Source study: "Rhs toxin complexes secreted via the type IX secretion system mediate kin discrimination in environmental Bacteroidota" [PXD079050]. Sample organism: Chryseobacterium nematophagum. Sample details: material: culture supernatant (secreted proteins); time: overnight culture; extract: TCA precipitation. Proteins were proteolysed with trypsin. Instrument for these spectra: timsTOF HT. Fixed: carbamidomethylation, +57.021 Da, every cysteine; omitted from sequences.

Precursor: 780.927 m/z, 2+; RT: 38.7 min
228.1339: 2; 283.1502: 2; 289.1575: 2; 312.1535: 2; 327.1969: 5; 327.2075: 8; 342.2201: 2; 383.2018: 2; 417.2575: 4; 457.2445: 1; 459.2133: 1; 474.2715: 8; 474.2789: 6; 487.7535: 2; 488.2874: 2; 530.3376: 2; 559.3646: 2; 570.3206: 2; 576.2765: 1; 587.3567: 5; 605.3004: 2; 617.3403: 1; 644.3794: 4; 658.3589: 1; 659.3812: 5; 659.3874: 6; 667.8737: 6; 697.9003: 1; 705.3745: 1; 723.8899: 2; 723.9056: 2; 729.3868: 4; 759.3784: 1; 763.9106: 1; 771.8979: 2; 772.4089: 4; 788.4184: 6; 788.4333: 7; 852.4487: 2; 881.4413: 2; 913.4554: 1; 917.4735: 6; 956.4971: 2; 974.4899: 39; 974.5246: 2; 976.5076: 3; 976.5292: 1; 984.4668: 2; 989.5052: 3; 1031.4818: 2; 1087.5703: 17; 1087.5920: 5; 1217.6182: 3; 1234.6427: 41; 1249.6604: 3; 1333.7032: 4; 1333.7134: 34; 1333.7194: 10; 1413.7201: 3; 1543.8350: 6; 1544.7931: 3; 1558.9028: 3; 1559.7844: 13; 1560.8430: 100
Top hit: NIVFLGEEEIKNR
How sure: secure
Modified residues: none; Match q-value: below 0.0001; Species: Chryseobacterium nematophagum; Order not shown by the fragments: N12-R13
Peak labels: 289.1575 y(2); 417.2575 y(3); 530.3376 y(4); 659.3812 y(5); 788.4333 y(6); 917.4735 y(7); 974.4899 y(8); 487.7535 y(8)(2+); 1087.5703 y(9); 1234.6427 y(10); 1333.7134 y(11); 723.9056 y(12)(2+); 228.1339 b(2); 327.2075 b(3); 474.2715 b(4); 587.3567 b(5); 644.3794 b(6); 956.4971 y(8)-18; 1217.6182 y(10)-17; 658.3589 y(11)-18(2+); 457.2445 b(4)-17; 570.3206 b(5)-17; 559.3646 a(5); 772.4089 p-17(2+); 1560.8430 p